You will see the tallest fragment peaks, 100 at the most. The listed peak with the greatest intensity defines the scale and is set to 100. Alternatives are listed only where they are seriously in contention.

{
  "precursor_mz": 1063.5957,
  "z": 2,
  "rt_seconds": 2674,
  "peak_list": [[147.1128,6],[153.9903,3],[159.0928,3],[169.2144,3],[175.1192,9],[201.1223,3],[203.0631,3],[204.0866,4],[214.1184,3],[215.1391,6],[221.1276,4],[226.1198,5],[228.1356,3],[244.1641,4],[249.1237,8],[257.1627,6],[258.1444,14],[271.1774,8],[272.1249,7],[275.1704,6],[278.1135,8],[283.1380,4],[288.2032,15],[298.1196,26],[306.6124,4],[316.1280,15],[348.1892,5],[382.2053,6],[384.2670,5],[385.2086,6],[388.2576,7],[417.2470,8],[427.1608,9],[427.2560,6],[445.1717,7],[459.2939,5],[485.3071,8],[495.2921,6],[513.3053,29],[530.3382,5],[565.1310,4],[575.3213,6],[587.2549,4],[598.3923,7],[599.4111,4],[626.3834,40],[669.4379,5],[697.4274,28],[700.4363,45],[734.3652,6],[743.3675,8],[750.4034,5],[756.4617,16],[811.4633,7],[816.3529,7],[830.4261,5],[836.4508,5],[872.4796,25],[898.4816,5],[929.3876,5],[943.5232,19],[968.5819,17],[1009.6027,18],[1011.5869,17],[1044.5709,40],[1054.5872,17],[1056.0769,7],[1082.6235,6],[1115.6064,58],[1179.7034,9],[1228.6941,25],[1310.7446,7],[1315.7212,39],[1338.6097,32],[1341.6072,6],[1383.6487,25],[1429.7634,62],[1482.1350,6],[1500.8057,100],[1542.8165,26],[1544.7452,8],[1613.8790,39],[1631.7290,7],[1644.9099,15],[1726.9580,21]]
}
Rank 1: KAAELIANSLATAGDGLIELR [almost certain]
Modified residues: none; Monoisotopic mass: 2125.1743 Da; Precursor mass error: +1.2 ppm; Matched intensity: 62%; Organism: Homo sapiens; Observed mass: 2125.177 Da; Order not shown by the fragments: K1-A3, G14-D15, G16-L17
Assigned peaks:
y1	175.1192
SL internal	201.1223
b3	271.1774
AAE internal	272.1249
y2	288.2032
b4-H2O	382.2053
AAEL internal	385.2086
y3	417.2470
AELI internal	427.2560
a5	485.3071
b5-H2O	495.2921
b5	513.3053
y4	530.3382
a6	598.3923
b6	626.3834
b7	697.4274
y6	700.4363
b8	811.4633
y8	872.4796
y9	943.5232
b10	1011.5869
y10	1044.5709
parent-H2O^2+	1054.5872
b11	1082.6235
y11	1115.6064
y12	1228.6941
y13	1315.7212
y14	1429.7634
y15	1500.8057
y16	1613.8790
y17	1726.9580

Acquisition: Origin (species): Homo sapiens. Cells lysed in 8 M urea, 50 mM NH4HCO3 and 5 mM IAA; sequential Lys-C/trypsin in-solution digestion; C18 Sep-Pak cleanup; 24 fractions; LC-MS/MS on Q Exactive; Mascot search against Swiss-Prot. The sample: run type: fraction series; strain: Hep3B; material: cells; health: hepatocellular carcinoma; method: Q Exactive, data-dependent LC-MS/MS; fraction: fraction 14. Fragmentation method: HCD.